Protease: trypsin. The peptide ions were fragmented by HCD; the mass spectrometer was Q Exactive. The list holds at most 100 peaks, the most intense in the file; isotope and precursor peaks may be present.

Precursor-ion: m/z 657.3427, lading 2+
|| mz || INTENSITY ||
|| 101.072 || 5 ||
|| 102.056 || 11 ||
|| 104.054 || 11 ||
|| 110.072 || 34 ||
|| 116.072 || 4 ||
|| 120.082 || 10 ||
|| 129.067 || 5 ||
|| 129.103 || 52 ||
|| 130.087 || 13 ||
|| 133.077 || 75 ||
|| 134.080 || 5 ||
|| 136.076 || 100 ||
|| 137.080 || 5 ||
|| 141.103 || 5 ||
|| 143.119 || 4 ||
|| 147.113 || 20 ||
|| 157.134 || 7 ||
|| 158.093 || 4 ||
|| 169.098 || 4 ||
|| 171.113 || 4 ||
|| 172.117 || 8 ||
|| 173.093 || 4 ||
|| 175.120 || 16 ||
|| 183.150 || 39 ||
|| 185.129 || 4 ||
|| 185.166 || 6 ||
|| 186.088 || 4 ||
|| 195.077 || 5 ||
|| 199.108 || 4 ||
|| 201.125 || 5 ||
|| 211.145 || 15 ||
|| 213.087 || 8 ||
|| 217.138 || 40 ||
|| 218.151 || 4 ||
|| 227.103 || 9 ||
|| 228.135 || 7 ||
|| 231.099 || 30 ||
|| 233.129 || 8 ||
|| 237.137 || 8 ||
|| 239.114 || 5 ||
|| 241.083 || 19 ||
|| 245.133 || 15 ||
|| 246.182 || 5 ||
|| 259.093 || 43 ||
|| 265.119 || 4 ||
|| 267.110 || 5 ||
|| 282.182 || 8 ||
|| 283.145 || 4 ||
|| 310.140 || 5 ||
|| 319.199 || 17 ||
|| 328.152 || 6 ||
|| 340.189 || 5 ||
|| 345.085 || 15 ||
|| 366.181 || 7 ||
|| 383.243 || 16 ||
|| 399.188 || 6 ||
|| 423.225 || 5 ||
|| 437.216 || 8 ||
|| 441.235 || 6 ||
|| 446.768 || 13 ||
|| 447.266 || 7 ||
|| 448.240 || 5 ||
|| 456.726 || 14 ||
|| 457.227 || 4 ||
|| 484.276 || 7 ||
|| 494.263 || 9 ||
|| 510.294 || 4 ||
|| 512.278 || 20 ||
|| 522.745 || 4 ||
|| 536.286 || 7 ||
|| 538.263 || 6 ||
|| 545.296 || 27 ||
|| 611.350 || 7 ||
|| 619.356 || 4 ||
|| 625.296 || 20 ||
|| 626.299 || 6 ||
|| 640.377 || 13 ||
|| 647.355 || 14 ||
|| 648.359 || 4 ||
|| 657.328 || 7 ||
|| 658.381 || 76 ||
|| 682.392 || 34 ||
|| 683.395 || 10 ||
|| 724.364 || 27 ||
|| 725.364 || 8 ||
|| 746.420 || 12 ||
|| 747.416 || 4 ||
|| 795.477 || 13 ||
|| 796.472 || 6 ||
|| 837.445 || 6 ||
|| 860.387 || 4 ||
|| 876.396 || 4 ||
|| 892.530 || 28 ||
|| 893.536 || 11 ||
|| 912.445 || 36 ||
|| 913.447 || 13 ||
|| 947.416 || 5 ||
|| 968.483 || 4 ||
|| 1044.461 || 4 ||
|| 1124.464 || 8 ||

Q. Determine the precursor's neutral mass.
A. 1312.671 Da, which is the difference m/z − 1.00728 multiplied by 2.

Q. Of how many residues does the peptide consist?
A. The peptide has 11 residues.

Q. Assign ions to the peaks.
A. 102.06 a(1)+, 110.07 imm. H, 129.10 y(1)-H2O+, 130.09 y(1)-NH3+, 136.08 imm. Y, 137.08 imm. Y iso1, 147.11 y(1)+, 231.10 a(2)+, 241.08 b(2)-H2O+, 246.18 y(2)+, 259.09 b(2)+, 282.18 int PIA, 366.18 int VEH, 383.24 y(3)+, 437.22 int AVEH, 446.77 y(8)++, 447.27 y(8)++ iso1, 510.29 int PIAVE, 611.35 y(5)+, 647.36 int PIAVEH, 648.36 int PIAVEH iso1, 682.39 y(6)+, 683.40 y(6)+ iso1, 795.48 y(7)+, 892.53 y(8)+, 893.54 y(8)+ iso1

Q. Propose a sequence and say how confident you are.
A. EEYPIAVEHVK
P(correct): 0.99